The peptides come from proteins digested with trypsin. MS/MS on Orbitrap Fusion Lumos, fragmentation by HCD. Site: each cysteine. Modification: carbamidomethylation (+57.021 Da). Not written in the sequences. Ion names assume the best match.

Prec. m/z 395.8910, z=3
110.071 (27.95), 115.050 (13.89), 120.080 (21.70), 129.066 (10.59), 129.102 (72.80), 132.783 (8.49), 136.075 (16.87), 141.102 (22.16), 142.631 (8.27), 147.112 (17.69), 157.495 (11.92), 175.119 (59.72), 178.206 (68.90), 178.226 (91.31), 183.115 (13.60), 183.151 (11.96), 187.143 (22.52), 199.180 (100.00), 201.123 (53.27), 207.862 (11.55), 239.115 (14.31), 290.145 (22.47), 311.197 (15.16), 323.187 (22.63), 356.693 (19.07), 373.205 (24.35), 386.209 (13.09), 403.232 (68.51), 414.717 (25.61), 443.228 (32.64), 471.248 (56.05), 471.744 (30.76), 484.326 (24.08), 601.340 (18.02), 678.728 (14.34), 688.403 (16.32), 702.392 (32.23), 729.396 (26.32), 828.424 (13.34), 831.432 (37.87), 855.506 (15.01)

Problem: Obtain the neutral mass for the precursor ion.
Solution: Taking the proton mass 1.00728 off the m/z and then multiplying by 3 gives 1184.651 Da.

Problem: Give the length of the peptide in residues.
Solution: Length: 9 residues.

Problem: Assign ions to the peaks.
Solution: y1 175.119; y2 290.145; y3 403.232; y4^2 323.187; y5 702.392; y6 831.432; y7-H2O^2 471.248; a2 199.180

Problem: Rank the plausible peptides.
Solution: LIQEGK(gg)LDR (confidence 0.99)

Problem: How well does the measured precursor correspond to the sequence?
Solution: By calculation the m/z is 395.8911, which means an error of -0.1 ppm.

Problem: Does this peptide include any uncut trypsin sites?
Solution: None present.